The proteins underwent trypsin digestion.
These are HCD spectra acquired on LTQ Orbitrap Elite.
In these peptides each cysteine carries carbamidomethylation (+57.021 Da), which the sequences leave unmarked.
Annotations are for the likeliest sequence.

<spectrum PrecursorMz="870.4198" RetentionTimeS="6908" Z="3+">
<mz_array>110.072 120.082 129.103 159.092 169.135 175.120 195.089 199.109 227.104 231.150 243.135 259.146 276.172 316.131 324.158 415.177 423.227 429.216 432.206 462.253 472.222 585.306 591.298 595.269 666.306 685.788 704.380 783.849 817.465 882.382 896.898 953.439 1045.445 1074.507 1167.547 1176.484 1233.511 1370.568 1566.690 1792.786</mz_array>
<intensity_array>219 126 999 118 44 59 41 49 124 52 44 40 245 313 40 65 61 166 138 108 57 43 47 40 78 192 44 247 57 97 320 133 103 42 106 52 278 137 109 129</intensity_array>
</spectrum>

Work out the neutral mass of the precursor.
The expression (m/z − 1.00728) × 3 evaluates to 2608.238 Da.

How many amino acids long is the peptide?
It has 21 residues.

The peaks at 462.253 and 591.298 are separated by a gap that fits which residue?
gap=129.045; residue=glutamate (E); residue mass=129.043

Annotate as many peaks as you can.
y1 +R: 175.120
y3 +PC: 432.206
y4 +Y: 595.269
y5 +A: 666.306
y7 +SE: 882.382
y8 +Y: 1045.445
y9 +M: 1176.484
y10 +G: 1233.511
y11 +H: 1370.568
y11++: 685.788
y13 +PV: 1566.690
y13++: 783.849
y15 +PE: 1792.786
y15++: 896.898
y16++ +L: 953.439
y18++ +EI: 1074.507
y19++ +W: 1167.547
b2 +FK: 276.172
b3 +W: 462.253
b4 +E: 591.298
b5 +I: 704.380
b6 +L: 817.465
y3-NH3: 415.177
b2-NH3: 259.146
int(HG): 195.089
int(PE-CO): 199.109
int(PE): 227.104
int(EI): 243.135
int(WE): 316.131
int(PEP): 324.158
int(PEPV): 423.227
int(WEI): 429.216
imm. H: 110.072
imm. F: 120.082
imm. W: 159.092

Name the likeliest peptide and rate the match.
1. FKWEILPEPVHGMYSEAYPCR (confident)